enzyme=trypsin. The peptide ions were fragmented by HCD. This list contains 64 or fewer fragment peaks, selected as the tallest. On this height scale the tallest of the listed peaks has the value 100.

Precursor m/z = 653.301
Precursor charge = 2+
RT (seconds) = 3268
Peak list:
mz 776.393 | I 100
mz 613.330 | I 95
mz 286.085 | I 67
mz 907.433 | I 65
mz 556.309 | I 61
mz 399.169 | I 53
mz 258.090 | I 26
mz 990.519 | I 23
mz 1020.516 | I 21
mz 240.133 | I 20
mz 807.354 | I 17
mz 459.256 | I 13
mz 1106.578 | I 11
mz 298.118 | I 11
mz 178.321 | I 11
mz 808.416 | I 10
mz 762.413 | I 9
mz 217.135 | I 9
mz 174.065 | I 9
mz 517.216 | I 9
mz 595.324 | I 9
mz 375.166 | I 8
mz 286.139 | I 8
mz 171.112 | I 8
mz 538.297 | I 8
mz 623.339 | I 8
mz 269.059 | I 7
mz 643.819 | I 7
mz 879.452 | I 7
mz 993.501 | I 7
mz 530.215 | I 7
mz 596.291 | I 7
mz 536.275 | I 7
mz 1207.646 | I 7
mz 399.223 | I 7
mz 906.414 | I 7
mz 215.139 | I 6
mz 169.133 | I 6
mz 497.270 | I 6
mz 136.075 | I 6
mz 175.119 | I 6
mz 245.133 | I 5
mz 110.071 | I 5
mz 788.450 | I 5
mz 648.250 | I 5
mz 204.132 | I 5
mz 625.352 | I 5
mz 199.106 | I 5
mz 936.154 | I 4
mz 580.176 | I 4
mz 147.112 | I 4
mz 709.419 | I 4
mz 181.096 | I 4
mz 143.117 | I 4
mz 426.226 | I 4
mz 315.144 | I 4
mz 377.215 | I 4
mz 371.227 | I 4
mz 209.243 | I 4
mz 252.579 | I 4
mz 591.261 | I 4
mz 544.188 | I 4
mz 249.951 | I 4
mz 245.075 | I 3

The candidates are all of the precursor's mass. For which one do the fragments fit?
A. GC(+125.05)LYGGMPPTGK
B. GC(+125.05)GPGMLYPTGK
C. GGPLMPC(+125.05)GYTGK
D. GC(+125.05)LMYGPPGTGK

D

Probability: 99%
Peak annotations: 147.112 (y1), 204.132 (y2), 459.256 (y5), 556.309 (y6), 613.330 (y7), 776.393 (y8), 907.433 (y9), 1020.516 (y10), 286.085 (b2), 399.169 (b3), 530.215 (b4), 538.297 (y6-H2O), 595.324 (y7-H2O), 258.090 (a2), 217.135 (internal-LM-CO), 245.133 (internal-LM), 136.075 (Imm-Y)